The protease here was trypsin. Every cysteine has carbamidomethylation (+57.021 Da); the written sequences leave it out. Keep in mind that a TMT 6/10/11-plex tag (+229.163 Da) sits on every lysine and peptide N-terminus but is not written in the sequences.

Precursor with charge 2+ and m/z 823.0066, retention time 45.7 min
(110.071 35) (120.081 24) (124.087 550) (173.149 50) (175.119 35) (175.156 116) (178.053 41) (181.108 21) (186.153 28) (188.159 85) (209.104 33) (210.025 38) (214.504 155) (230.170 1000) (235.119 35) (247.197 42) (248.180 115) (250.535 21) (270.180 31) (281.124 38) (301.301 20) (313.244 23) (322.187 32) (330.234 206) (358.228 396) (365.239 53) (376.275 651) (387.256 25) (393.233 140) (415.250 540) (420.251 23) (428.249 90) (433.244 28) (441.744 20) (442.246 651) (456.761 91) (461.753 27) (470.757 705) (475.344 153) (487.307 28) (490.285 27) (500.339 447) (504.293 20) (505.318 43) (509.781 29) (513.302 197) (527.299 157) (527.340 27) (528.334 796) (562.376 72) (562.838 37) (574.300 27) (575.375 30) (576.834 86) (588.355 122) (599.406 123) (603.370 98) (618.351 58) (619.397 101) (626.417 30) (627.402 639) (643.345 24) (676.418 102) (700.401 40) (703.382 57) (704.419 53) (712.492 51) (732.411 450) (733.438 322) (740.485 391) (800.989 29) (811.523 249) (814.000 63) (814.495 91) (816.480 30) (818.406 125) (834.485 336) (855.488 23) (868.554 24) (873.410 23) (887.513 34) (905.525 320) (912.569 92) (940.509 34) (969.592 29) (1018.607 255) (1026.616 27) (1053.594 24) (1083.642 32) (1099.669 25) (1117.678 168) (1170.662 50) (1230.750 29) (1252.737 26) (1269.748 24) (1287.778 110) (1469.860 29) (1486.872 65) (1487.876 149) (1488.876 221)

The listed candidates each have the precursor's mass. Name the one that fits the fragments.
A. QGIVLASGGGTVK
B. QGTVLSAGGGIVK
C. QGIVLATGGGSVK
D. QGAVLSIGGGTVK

Which one? C, QGIVLATGGGSVK. Tally of matched b and y ions: 16 for A, 8 for B, 23 for C and 8 for D.

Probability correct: 0.99
Peak assignments:
230.170: tag ion
270.180: int. GIV
330.234: a(1)
358.228: b(1)
376.275: y(1)
387.256: a(2)
415.250: b(2)
475.344: y(2)
500.339: a(3)
528.334: b(3)
562.376: y(3)
599.406: a(4)
619.397: y(4)
627.402: b(4)
676.418: y(5)
712.492: a(5)
733.438: y(6)
740.485: b(5)
811.523: b(6)
814.000: precursor-H2O 2+
814.495: precursor-NH3 2+
816.480: y(7)-H2O
834.485: y(7)
887.513: y(8)-H2O
905.525: y(8)
912.569: b(7)
969.592: b(8)
1018.607: y(9)
1026.616: b(9)
1083.642: b(10)
1099.669: y(10)-H2O
1117.678: y(10)
1170.662: b(11)
1230.750: y(11)
1287.778: y(12)